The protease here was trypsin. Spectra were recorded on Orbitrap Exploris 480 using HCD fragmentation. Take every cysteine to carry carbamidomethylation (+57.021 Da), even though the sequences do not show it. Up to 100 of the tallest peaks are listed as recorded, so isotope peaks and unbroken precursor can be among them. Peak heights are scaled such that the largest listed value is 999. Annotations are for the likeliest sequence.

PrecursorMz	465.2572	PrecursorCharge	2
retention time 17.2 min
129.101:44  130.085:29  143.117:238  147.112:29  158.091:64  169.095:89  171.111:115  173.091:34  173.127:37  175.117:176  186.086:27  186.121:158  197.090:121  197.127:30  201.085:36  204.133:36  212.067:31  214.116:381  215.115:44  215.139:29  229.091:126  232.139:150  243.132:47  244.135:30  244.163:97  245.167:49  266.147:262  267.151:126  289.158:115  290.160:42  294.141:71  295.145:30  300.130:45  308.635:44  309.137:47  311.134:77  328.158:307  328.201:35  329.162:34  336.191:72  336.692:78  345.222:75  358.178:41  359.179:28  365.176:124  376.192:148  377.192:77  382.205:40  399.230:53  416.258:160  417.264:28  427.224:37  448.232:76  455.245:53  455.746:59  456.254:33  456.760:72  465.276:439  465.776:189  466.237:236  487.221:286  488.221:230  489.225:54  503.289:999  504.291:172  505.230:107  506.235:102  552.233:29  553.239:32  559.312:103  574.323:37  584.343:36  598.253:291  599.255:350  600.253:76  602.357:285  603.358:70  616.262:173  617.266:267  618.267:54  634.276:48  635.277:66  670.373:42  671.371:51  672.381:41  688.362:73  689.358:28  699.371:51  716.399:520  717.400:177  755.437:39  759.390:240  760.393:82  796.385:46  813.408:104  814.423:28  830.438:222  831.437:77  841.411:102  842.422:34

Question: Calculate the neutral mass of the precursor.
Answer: 928.500 Da, from (m/z − 1.00728) × 2.

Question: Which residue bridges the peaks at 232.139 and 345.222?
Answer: The residue mass of leucine or isoleucine (L/I) is 113.084, which matches the gap of 113.083.

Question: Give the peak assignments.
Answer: 175.117 [y1 +R]; 232.139 [y2 +G]; 345.222 [y3 +L]; 416.258 [y4 +A]; 503.289 [y5 +S]; 602.357 [y6 +V]; 716.399 [y7 +N]; 830.438 [y8 +N]; 214.116 [b2 +VN]; 328.158 [b3 +N]; 427.224 [b4 +V]; 158.091 [y1-17]; 399.230 [y4-17]; 584.343 [y6-18]; 699.371 [y7-17]; 813.408 [y8-17]; 197.090 [b2-17]; 311.134 [b3-17]; 186.121 [a2]; 456.254 [prec-18(2+)]; 143.117 [internal LG-28]; 171.111 [internal LG]; 229.091 [internal NN]; 329.162 [b3+i]; 417.264 [y4+i]; 504.291 [y5+i]; 603.358 [y6+i]; 717.400 [y7+i]; 831.437 [y8+i]

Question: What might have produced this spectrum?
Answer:
1. VNNVSALGR: 0.90

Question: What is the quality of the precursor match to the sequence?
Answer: The mass error is -9.9 ppm, as the calculated m/z is 465.2618.

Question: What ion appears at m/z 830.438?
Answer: Ion: y8. m/z: 830.438. Corresponds to the last 8 residues (NNVSALGR), charge 1+.

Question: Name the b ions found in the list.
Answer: b2, b3 and b4.

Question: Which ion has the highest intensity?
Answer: m/z 503.289, ion y5, the last 5 residues (SALGR), charge 1+.